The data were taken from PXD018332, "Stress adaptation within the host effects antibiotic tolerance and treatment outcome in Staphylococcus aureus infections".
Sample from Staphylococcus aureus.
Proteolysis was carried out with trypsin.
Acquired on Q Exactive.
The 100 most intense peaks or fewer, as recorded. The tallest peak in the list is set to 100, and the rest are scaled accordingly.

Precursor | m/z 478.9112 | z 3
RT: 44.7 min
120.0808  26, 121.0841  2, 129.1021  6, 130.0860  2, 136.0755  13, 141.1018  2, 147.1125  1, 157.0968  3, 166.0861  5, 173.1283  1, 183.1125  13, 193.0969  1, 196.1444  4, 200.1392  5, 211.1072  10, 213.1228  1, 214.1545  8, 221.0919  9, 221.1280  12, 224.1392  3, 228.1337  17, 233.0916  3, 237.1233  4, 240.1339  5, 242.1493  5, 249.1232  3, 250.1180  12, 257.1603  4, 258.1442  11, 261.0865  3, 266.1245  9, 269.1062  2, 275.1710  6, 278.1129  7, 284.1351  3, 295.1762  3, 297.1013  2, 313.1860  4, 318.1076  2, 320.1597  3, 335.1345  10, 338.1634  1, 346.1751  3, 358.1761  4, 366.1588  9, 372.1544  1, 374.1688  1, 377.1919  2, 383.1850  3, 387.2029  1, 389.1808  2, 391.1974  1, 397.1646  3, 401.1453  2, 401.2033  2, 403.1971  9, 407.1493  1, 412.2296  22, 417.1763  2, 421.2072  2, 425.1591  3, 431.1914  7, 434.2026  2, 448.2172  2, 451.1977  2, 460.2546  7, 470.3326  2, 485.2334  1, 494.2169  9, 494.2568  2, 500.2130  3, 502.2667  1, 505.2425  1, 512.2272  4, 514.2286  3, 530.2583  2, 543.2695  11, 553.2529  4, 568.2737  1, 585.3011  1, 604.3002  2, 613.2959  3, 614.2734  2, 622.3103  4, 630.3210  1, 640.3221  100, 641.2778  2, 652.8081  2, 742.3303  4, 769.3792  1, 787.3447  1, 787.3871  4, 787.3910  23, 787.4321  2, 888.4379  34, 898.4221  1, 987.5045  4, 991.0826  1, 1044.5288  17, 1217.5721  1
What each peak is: 147.1125 y1 | 275.1710 y2 | 412.2296 y3 | 543.2695 y4 | 640.3221 y5 | 787.3910 y6 | 888.4379 y7 | 987.5045 y8 | 494.2568 y8²⁺ | 1044.5288 y9 | 604.3002 y10²⁺ | 228.1337 b2 | 391.1974 b3 | 448.2172 b4 | 129.1021 y1-H2O | 130.0860 y1-NH3 | 257.1603 y2-H2O | 258.1442 y2-NH3 | 652.8081 y11-NH3²⁺ | 211.1072 b2-NH3 | 374.1688 b3-NH3 | 431.1914 b4-NH3 | 530.2583 b5-NH3 | 630.3210 b6-H2O | 200.1392 a2 | 157.0968 int(GV) | 193.0969 int(YG-CO) | 221.0919 int(YG) | 221.1280 int(TF-CO) | 249.1232 int(TF) | 250.1180 int(NY-CO) | 266.1245 int(HQ) | 269.1062 int(MH) | 278.1129 int(NY) | 320.1597 int(YGV) | 335.1345 int(NYG) | 346.1751 int(TFP) | 366.1588 int(PMH) | 397.1646 int(MHQ) | 421.2072 int(YGVT) | 434.2026 int(NYGV) | 494.2169 int(PMHQ) | 120.0808 F immonium | 136.0755 Y immonium | 121.0841 F immonium isotope
Best hit: LNYGVTFPMHQK, 0.99
Error: -0.5 ppm | Explained intensity: 72% | Protein: Glutathione peroxidase homolog BsaA (bsaA, P64290) | Protein positions: 84-95 | Taxon: Staphylococcus aureus | Observed mass: 1433.712 Da | Stretches of unproven order: L1-N2